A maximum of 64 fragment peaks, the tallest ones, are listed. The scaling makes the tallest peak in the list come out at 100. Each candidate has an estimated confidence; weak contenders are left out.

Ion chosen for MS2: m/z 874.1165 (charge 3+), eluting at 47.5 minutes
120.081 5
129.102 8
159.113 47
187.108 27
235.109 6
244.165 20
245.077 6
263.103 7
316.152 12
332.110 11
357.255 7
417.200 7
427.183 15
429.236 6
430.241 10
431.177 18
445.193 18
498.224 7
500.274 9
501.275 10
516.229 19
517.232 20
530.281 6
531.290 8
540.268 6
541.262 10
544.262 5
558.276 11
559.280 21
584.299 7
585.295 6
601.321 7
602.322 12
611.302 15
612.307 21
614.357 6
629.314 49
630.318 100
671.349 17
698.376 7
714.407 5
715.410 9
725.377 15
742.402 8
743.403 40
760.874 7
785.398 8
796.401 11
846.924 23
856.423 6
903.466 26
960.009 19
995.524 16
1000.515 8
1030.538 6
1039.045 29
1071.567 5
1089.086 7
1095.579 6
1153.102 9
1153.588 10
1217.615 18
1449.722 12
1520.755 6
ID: SVEDLSAILTAAGSSFASKNPGSWPK
Posterior probability: 99%
Also possible: none found
Modifications: none
Precursor mass error: +3.7 ppm
Intensity explained: 44%
Bond coverage: 17 of 25
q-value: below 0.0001
Residues the ladder does not order: S1-V2, G13-F16, S18-K19, P21-S23, P25-K26
Marked peaks: 120.081 (immonium F) | 129.102 (y1-H2O) | 159.113 (a2) | 187.108 (b2) | 235.109 (internal-SF) | 244.165 (y2) | 245.077 (internal-ED) | 316.152 (b3) | 430.241 (y3) | 431.177 (b4) | 445.193 (internal-EDLS) | 544.262 (b5) | 671.349 (y6) | 760.874 (y15++) | 785.398 (y7) | 796.401 (y16++) | 846.924 (y17++) | 903.466 (y18++) | 960.009 (y19++) | 995.524 (y20++) | 1000.515 (y9) | 1030.538 (y21-NH3++) | 1039.045 (y21++) | 1071.567 (y10) | 1095.579 (y22++) | 1153.102 (y23++) | 1217.615 (y24++) | 1449.722 (y14) | 1520.755 (y15)

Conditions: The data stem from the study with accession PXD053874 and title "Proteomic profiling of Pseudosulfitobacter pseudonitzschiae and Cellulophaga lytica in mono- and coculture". The study's record names Cellulophaga lytica and Pseudosulfitobacter pseudonitzschiae. Recorded for this sample: material: cells from agar colonies; medium: RMAR agar (1.2% agar). Digestion: trypsin. Instrument: Orbitrap Exploris 480, HCD.